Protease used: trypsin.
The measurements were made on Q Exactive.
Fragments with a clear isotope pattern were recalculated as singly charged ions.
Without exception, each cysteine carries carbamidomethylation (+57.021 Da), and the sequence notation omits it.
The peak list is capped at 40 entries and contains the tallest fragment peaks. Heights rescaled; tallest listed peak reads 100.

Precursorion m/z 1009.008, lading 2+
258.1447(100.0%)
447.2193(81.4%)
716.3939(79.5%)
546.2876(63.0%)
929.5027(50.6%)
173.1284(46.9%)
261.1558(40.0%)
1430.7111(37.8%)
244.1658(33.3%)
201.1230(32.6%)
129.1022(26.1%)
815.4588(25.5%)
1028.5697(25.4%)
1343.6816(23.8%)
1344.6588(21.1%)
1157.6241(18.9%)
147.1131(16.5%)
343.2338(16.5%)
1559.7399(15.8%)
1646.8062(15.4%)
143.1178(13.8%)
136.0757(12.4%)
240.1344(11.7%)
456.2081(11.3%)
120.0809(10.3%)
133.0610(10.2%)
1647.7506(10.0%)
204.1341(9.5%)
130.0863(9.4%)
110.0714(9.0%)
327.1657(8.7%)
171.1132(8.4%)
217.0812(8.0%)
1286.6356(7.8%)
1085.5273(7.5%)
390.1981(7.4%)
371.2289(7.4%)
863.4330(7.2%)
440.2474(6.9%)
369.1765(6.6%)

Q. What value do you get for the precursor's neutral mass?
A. The m/z less the proton mass (1.00728), all multiplied by 2, is 2016.001 Da.

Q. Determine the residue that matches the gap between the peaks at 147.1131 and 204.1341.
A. Observed difference: 57.0210. Matching residue: glycine (G). Residue mass: 57.0215.

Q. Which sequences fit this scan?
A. SLGLSESGEEVNVGIVGEGGK 0.99

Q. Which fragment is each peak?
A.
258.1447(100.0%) b3
447.2193(81.4%) y5
716.3939(79.5%) y8
546.2876(63.0%) y6
929.5027(50.6%) y10
173.1284(46.9%) a2
261.1558(40.0%) y3
1430.7111(37.8%) y15
244.1658(33.3%) unassigned
201.1230(32.6%) b2
129.1022(26.1%) y1-H2O
815.4588(25.5%) y9
1028.5697(25.4%) y11
1343.6816(23.8%) y14
1344.6588(21.1%) unassigned
1157.6241(18.9%) y12
147.1131(16.5%) y1
343.2338(16.5%) a4
1559.7399(15.8%) y16
1646.8062(15.4%) unassigned
143.1178(13.8%) internal-LG-CO
136.0757(12.4%) unassigned
240.1344(11.7%) b3-H2O
456.2081(11.3%) unassigned
120.0809(10.3%) unassigned
133.0610(10.2%) unassigned
1647.7506(10.0%) unassigned
204.1341(9.5%) y2
130.0863(9.4%) y1-NH3
110.0714(9.0%) unassigned
327.1657(8.7%) unassigned
171.1132(8.4%) internal-LG
217.0812(8.0%) internal-SE
1286.6356(7.8%) unassigned
1085.5273(7.5%) unassigned
390.1981(7.4%) y4
371.2289(7.4%) b4
863.4330(7.2%) unassigned
440.2474(6.9%) b5-H2O
369.1765(6.6%) unassigned

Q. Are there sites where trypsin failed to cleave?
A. Count: 0.

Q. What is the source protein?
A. Protein disulfide-isomerase A4 (pdia4, Q1ECX9), residues 461 to 481.

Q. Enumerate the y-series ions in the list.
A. y1, y2, y3, y4, y5, y6, y8, y9, y10, y11, y12, y14, y15 and y16.